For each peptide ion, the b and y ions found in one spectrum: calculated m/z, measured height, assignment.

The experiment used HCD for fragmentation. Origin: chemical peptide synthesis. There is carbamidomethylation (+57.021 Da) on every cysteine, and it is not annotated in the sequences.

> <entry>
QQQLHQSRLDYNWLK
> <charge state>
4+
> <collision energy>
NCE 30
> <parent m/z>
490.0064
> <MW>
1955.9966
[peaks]
661.8462 : 100 [y10++]
147.1128 : 92 [y1]
487.2529 : 63 [y11+++]
730.3757 : 51 [y11++]
524.9476 : 36 [y12+++]
260.1969 : 31 [y2]
597.8170 : 29 [y9++]
723.3824 : 24 [y5]
446.2762 : 20 [y3]
756.3711 : 15 [b12++]
786.9177 : 13 [y12++]
560.3191 : 12 [y4]
257.1244 : 10 [b2]
763.3846 : 8 [b6]
699.3497 : 5 [b11++]
610.3199 : 4 [y14+++]
567.6337 : 4 [y13+++]

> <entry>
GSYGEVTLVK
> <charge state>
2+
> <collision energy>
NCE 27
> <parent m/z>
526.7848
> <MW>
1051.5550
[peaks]
745.4454 : 100 [y7]
454.7580 : 70 [y8++]
908.5088 : 24 [y8]
559.3813 : 22 [y5]
688.4240 : 22 [y6]
147.1128 : 18 [y1]
460.3130 : 16 [y4]
145.0608 : 15 [b2]
246.1812 : 9 [y2]
359.2653 : 6 [y3]
365.1456 : 5 [b4]
308.1241 : 3 [b3]
498.2740 : 3 [y9++]
494.1881 : 2 [b5]
593.2566 : 1 [b6]
906.4567 : 1 [b9]
807.3883 : 1 [b8]
694.3043 : 1 [b7]
344.7156 : 1 [y6++]

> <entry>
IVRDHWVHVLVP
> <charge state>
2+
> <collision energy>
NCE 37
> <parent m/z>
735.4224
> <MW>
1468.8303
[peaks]
522.2803 : 100 [b8++]
906.4944 : 62 [b7]
571.8145 : 37 [b9++]
116.0706 : 25 [y1]
404.2166 : 19 [b6++]
628.3566 : 15 [b10++]
453.7509 : 13 [b7++]
807.4260 : 10 [b6]
621.3467 : 8 [b5]
1043.5533 : 8 [b8]
213.1598 : 6 [b2]
332.2130 : 6 [y6++]
215.1390 : 5 [y2]

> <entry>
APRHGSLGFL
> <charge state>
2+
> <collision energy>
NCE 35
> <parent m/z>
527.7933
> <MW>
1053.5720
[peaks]
776.4162 : 100 [b8]
388.7117 : 67 [b8++]
132.1019 : 54 [y1]
462.2459 : 35 [b9++]
279.1703 : 32 [y2]
606.3107 : 30 [b6]
923.4846 : 26 [b9]
303.6590 : 20 [b6++]
719.3947 : 20 [b7]
519.2786 : 18 [b5]
360.2010 : 14 [b7++]
492.2747 : 11 [y9++]
169.0972 : 7 [b2]

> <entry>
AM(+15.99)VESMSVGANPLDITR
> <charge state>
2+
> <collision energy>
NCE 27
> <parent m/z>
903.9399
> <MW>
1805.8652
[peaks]
956.5160 : 100 [y9]
1142.6165 : 56 [y11]
714.4145 : 38 [y6]
1360.6890 : 36 [y13]
219.0798 : 31 [b2]
1055.5844 : 27 [y10]
828.4574 : 23 [y7]
318.1482 : 19 [b3]
899.4945 : 18 [y8]
1489.7316 : 17 [y14]
1273.6569 : 16 [y12]
447.1908 : 15 [b4]
1588.7999 : 14 [y15]
389.2507 : 11 [y3]
276.1666 : 9 [y2]
534.2228 : 9 [b5]
504.2776 : 7 [y4]
665.2633 : 6 [b6]
175.1190 : 4 [y1]
851.3638 : 4 [b8]
908.3852 : 3 [b9]
752.2953 : 3 [b7]
1531.7131 : 2 [b15]

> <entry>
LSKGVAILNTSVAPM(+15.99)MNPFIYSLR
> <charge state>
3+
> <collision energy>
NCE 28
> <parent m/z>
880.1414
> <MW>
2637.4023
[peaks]
692.8412 : 100 [y11++]
1384.6752 : 52 [y11]
895.5036 : 42 [y7]
728.3598 : 32 [y12++]
1254.7416 : 24 [b13]
538.2984 : 19 [y4]
1009.5466 : 18 [y8]
669.4294 : 15 [b7]
1455.7123 : 10 [y12]
1084.6361 : 9 [b11]
556.3453 : 8 [b6]
1287.6224 : 8 [y10]
175.1190 : 7 [y1]
651.3824 : 7 [y5]
375.2350 : 6 [y3]
1183.7045 : 6 [b12]
485.3082 : 6 [b5]
288.2030 : 5 [y2]
644.3149 : 5 [y10++]
448.2554 : 5 [y7++]
201.1234 : 3 [b2]

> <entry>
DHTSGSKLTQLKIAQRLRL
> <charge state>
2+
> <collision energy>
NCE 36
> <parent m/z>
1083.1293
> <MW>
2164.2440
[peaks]
253.0931 : 100 [b2]
1025.6158 : 79 [y18++]
354.1408 : 27 [b3]
957.0864 : 10 [y17++]
288.2030 : 10 [y2]
756.4839 : 7 [y6]
585.2263 : 7 [b6]
498.1943 : 7 [b5]
826.4053 : 7 [b8]
869.5679 : 7 [y7]
863.0465 : 7 [y15++]
713.3213 : 6 [b7]
906.5625 : 6 [y16++]
997.6629 : 6 [y8]
441.1729 : 5 [b4]
401.2871 : 5 [y3]

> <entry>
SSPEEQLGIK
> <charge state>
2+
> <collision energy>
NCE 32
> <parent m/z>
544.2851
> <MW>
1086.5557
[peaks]
457.2531 : 100 [y8++]
913.4989 : 19 [y8]
816.4462 : 16 [y7]
687.4036 : 15 [y6]
175.0713 : 8 [b2]
147.1128 : 6 [y1]
317.2183 : 4 [y3]
430.3024 : 3 [y4]
558.3610 : 3 [y5]
500.7691 : 2 [y9++]
260.1969 : 1 [y2]
401.1667 : 1 [b4]
1000.5309 : 1 [y9]

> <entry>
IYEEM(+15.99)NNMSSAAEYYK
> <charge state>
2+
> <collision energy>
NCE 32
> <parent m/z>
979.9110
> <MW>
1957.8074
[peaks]
918.4203 : 100 [y8]
277.1547 : 62 [b2]
310.1761 : 51 [y2]
473.2395 : 51 [y3]
1049.4608 : 43 [y9]
147.1128 : 39 [y1]
1277.5466 : 39 [y11]
673.3192 : 39 [y5]
602.2820 : 37 [y4]
831.3883 : 36 [y7]
744.3563 : 31 [y6]
1163.5038 : 26 [y10]
406.1973 : 20 [b3]
1553.6246 : 17 [y13]
535.2399 : 14 [b4]
1682.6672 : 13 [y14]
1424.5820 : 12 [y12]

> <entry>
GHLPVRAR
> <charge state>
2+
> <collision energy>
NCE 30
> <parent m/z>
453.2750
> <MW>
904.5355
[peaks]
195.0876 : 100 [b2]
598.3784 : 68 [y5]
308.1717 : 45 [b3]
175.1190 : 32 [y1]
711.4624 : 17 [y6]
356.2348 : 12 [y6++]
424.7643 : 9 [y7++]
299.6928 : 5 [y5++]
246.1561 : 5 [y2]

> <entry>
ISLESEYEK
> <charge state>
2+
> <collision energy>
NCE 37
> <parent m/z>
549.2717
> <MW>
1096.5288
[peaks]
984.4520 : 100 [y8]
655.2933 : 74 [y5]
439.2187 : 61 [y3]
201.1234 : 60 [b2]
784.3359 : 60 [y6]
897.4200 : 57 [y7]
276.1554 : 24 [y2]
147.1128 : 19 [y1]
568.2613 : 15 [y4]
314.2074 : 1 [b3]
443.2500 : 1 [b4]
449.2137 : 1 [y7++]